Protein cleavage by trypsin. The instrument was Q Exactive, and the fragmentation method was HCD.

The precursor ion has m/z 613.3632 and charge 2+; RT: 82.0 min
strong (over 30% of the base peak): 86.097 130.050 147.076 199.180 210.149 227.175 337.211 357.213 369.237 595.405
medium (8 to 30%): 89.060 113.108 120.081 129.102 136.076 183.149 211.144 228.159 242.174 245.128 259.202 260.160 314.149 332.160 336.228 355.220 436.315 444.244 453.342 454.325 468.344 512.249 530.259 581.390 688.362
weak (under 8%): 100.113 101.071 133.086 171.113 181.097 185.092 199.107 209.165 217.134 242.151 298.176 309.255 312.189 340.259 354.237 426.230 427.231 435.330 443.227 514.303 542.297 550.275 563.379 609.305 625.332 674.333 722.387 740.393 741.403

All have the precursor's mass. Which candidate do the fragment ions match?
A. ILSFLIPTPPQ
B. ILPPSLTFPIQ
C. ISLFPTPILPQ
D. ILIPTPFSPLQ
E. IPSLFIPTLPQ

D - ILIPTPFSPLQ.

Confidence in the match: secure, 99%
Annotation: 86.097 -> L/I immonium, 101.071 -> Q immonium, 120.081 -> F immonium, 130.050 -> y1-NH3, 147.076 -> y1, 171.113 -> int PT-CO, 181.097 -> int PT-H2O, 183.149 -> int IP-CO, 185.092 -> int SP, 199.107 -> int PT, 199.180 -> a2, 209.165 -> b2-H2O, 211.144 -> int IP, 217.134 -> int PF-CO, 227.175 -> b2, 242.151 -> y2-H2O, 245.128 -> int PF, 260.160 -> y2, 298.176 -> int SPL, 312.189 -> int IPT, 314.149 -> int PFS-H2O, 332.160 -> int PFS, 340.259 -> b3, 357.213 -> y3, 426.230 -> y4-H2O, 443.227 -> int PTPF, 444.244 -> y4, 530.259 -> int PTPFS, 542.297 -> int PFSPL, 688.362 -> y6